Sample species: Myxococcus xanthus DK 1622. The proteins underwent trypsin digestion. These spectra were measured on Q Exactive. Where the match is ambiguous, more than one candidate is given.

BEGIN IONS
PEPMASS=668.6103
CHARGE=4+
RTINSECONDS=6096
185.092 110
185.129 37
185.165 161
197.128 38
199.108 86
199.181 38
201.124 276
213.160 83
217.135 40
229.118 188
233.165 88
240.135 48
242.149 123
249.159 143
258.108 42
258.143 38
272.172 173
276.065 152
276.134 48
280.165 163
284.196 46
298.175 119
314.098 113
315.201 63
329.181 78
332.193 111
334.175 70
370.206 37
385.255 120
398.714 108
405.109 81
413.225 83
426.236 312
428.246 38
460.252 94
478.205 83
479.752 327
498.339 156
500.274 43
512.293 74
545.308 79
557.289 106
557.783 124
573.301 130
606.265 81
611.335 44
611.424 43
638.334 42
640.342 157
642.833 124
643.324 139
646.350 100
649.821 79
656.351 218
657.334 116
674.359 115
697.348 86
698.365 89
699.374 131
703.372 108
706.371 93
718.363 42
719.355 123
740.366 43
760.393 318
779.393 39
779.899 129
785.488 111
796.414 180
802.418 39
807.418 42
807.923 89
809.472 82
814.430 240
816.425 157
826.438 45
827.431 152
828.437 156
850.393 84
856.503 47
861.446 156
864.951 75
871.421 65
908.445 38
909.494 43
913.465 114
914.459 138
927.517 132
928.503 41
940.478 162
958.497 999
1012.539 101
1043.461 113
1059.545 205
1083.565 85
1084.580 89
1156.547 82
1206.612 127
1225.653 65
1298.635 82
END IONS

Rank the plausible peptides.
{"LDVTAGVTGILPSLQFTPTGGSVQGQK": "high"}

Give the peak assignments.
185.092 [PS internal] | 199.108 [TP internal] | 201.124 [a2] | 229.118 [b2] | 242.149 [LQ internal] | 258.143 [y2-NH3] | 276.134 [QF internal] | 280.165 [y5 2+] | 284.196 [GIL internal] | 298.175 [LPS internal] | 329.181 [SLQ internal] | 332.193 [y3] | 426.236 [PSLQ internal] | 460.252 [y4] | 479.752 [y10 2+] | 500.274 [b5] | 557.289 [b6] | 573.301 [PSLQF internal] | 640.342 [y26 4+] | 646.350 [y6] | 703.372 [y7] | 760.393 [y8] | 796.414 [b9-H2O] | 807.418 [y16-H2O 2+] | 814.430 [b9] | 816.425 [y16 2+] | 861.446 [y9] | 909.494 [b10-H2O] | 927.517 [b10] | 940.478 [y10-H2O] | 958.497 [y10] | 1059.545 [y11] | 1206.612 [y12]